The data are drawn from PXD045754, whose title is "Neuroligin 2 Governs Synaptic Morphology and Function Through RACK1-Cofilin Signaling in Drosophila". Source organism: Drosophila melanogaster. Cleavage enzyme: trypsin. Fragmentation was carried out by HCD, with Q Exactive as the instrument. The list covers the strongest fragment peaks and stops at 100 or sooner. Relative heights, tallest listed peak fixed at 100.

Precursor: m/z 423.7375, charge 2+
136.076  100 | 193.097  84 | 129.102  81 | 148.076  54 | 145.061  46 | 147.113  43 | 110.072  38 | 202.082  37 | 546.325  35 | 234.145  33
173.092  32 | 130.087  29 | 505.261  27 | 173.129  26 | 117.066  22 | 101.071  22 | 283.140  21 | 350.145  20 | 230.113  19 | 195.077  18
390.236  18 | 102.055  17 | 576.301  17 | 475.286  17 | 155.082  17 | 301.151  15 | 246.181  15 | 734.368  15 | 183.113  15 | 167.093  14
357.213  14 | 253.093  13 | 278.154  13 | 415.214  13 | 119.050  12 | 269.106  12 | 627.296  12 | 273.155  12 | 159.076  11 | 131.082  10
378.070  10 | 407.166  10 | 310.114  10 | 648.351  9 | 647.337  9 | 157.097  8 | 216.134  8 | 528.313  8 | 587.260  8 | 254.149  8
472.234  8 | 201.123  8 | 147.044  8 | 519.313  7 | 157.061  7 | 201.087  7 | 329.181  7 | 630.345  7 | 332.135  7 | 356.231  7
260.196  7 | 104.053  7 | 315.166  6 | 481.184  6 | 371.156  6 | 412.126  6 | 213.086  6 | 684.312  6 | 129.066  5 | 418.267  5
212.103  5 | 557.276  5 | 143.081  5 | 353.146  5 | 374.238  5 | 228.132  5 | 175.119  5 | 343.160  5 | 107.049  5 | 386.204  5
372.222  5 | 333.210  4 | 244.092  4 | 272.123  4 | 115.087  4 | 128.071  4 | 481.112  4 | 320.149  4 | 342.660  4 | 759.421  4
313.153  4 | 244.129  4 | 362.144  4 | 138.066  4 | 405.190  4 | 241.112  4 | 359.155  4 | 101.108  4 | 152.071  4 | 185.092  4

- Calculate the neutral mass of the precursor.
  From (m/z − 1.00728) × 2 we get 845.460 Da.

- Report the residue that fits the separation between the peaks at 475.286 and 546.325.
  Gap of 71.039 observed, consistent with residue mass 71.037 for alanine (A).

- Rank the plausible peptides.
  SGGVATQVK, probability 99%

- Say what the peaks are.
  101.071	imm Q
101.108	imm K
117.066	a2
129.102	y1-H2O
130.087	y1-NH3
145.061	b2
147.113	y1
202.082	b3
228.132	internal GVA
246.181	y2
273.155	a4
283.140	b4-H2O
301.151	b4
329.181	internal TQV
356.231	y3-H2O
357.213	y3-NH3
374.238	y3
475.286	y4
528.313	y5-H2O
546.325	y5

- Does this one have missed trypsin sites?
  The peptide contains none.

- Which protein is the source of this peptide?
  E1 ubiquitin-activating enzyme (Uba1, Q8T0L3), residues 433 to 441.

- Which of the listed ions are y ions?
  y1, y2, y3, y4 and y5.